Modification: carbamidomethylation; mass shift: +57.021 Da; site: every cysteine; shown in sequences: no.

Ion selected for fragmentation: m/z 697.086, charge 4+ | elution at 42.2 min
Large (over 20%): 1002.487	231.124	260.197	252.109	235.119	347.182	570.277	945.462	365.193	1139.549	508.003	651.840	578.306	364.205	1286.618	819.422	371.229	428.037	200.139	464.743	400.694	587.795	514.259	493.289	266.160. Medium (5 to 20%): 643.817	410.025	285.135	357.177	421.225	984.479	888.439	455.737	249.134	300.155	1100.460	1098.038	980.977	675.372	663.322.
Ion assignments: 260.197: y_2 | 675.372: y_6 | 819.422: y_8 | 1100.460: y_11 | 266.160: b_2 | 493.289: b_4 | 364.205: b_6^2 | 421.225: b_7^2 | 464.743: b_8^2 | 578.306: b_10^2 | 651.840: b_11^2 | 371.229: y_3-18 | 888.439: y_9-98 | 945.462: y_10-98 | 1002.487: y_11-98 | 1139.549: y_12-98 | 570.277: y_12-98^2 | 1286.618: y_13-98 | 643.817: y_13-98^2 | 980.977: y_19-98^2 | 1098.038: y_21-98^2 | 249.134: b_2-17 | 455.737: b_8-18^2 | 235.119: internal-PH | 252.109: internal-HN | 285.135: internal-FH | 365.193: internal-HNL | 663.322: internal-PHNSLN
Rank 1: KHNLPHNSLNFVFHGGS[Phospho]GSSAQEIK
Reliability: very likely
Also possible: KHNLPHNSLNFVFHGGSGS[Phospho]SAQEIK - long shot
Chemical formula: C119H182N37O39P
Intensity explained: 70%
Bond coverage: 11 of 24
Order taken from the database: K1-H2, N3-L4, P5-H6, L9-N10, V12-H14, G15-S17, G18-S19, S20-E23, I24-K25

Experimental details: Species: Klebsiella pneumoniae. Conditions of this sample: extract: phosphopeptide enrichment. The protease here was trypsin. The mass spectrometer was TripleTOF 5600.